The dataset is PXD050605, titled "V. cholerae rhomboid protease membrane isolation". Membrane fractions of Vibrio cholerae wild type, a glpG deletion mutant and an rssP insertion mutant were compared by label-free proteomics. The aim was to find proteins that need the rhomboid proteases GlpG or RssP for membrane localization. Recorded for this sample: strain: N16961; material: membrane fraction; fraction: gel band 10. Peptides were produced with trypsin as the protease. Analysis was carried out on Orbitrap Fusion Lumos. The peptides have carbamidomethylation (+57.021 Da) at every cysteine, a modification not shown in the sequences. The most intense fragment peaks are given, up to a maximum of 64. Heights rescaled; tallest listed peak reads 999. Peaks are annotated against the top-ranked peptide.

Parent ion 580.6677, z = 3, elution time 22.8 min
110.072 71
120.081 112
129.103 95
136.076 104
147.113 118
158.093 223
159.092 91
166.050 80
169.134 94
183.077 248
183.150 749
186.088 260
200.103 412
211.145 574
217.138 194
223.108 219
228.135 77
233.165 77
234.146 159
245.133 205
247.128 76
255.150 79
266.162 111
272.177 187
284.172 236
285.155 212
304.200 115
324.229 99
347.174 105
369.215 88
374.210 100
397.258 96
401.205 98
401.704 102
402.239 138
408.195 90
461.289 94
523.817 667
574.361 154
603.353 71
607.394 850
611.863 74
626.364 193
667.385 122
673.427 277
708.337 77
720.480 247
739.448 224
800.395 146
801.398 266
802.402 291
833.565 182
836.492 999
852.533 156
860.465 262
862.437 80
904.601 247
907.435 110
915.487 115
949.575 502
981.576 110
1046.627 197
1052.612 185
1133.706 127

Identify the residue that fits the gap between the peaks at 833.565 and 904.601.
The observed gap, 71.036, agrees with the residue mass of alanine (A), 71.037.

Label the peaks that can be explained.
ion	m/z
y1	147.113
y2	284.172
y3	397.258
y5	607.394
y5^2	304.200
y6	720.480
y7	833.565
y8	904.601
y10	1133.706
b2	200.103
b3	347.174
b6	708.337
b8	907.435
y1-H2O	129.103
y2-H2O	266.162
b2-NH3	183.077
internal FLM[Oxidation]	408.195
internal PLLH	461.289
imm(H)	110.072
imm(F)	120.081

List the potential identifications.
- AQFLM[Oxidation]TQALLPLLHK (firm, 99%)
Another precursor seems to contribute: LPIYVNLLSK, charge 2, m/z 580.36; its peaks: b2 211.145, y2 234.146, b3 324.229, y5 574.361, y6 673.427, y7 836.492, y8 949.575, y9 1046.627